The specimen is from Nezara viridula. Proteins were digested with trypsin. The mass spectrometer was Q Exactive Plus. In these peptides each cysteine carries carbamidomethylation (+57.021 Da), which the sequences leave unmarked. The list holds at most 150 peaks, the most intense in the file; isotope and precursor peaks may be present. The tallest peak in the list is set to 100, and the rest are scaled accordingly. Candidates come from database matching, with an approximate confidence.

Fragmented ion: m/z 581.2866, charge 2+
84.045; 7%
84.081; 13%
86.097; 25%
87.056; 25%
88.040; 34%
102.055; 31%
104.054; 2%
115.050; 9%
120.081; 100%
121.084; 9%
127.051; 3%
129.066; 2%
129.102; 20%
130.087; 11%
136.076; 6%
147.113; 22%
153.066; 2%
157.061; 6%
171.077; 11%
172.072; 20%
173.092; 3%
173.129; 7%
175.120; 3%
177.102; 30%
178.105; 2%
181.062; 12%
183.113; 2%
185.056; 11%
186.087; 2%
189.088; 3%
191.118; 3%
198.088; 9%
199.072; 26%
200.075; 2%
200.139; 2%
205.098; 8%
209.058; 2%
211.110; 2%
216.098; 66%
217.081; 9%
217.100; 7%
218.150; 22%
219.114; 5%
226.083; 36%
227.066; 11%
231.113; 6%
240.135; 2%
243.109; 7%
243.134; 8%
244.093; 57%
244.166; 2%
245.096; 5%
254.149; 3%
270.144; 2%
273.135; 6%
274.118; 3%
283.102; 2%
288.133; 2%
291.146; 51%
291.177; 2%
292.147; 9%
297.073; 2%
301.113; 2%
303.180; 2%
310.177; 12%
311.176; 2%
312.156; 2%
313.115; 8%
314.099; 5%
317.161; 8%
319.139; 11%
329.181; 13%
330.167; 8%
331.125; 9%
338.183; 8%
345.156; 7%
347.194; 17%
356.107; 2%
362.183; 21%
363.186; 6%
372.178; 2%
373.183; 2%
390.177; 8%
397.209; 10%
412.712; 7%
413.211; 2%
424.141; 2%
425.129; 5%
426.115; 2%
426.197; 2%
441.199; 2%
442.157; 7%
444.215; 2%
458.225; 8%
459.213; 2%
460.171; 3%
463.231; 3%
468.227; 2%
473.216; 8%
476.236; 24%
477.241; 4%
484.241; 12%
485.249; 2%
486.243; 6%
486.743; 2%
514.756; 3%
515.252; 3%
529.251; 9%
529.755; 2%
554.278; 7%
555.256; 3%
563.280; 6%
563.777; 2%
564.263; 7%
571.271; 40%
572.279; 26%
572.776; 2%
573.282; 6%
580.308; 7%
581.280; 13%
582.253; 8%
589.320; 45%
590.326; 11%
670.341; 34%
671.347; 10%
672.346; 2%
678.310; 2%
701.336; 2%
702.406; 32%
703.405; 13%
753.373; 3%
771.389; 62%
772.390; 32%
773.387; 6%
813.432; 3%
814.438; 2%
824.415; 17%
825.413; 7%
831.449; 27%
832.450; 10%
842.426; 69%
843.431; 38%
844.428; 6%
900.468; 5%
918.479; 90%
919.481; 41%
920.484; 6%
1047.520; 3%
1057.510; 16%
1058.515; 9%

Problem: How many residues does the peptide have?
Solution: The peptide has 10 residues.

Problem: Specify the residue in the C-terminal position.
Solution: The residue is lysine (K).

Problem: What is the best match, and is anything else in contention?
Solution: NESEILEEAK
Est. probability: 0.99

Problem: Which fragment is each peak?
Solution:
- imm. E-H2O, 84.045
- imm. K-NH3, 84.081
- imm. L/I, 86.097
- a1, 87.056
- imm. E, 102.055
- y1-H2O, 129.102
- y1-NH3, 130.087
- y1, 147.113
- y2-H2O, 200.139
- a2, 216.098
- a2 M+1, 217.100
- y2, 218.150
- b2-H2O, 226.083
- b2-NH3, 227.066
- b2, 244.093
- b2 M+1, 245.096
- b3-H2O, 313.115
- b3-NH3, 314.099
- y3-H2O, 329.181
- y3-NH3, 330.167
- b3, 331.125
- y3, 347.194
- internal-LEE, 372.178
- b4-H2O, 442.157
- y4-H2O, 458.225
- y4-NH3, 459.213
- b4, 460.171
- y4, 476.236
- y4 M+1, 477.241
- y5, 589.320
- y5 M+1, 590.326
- y6, 702.406
- y6 M+1, 703.405
- y7-H2O, 813.432
- y7-H2O M+1, 814.438
- y7, 831.449
- y7 M+1, 832.450
- y8-H2O, 900.468
- y8, 918.479
- y8 M+1, 919.481
- y8 M+2, 920.484
- y9, 1047.520

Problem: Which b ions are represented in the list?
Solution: b2, b3 and b4.

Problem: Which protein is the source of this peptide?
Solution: Asparagine--tRNA ligase, cytoplasmic (NEZAVI_LOCUS14641, A0A9P0HSB9), residues 98 to 107.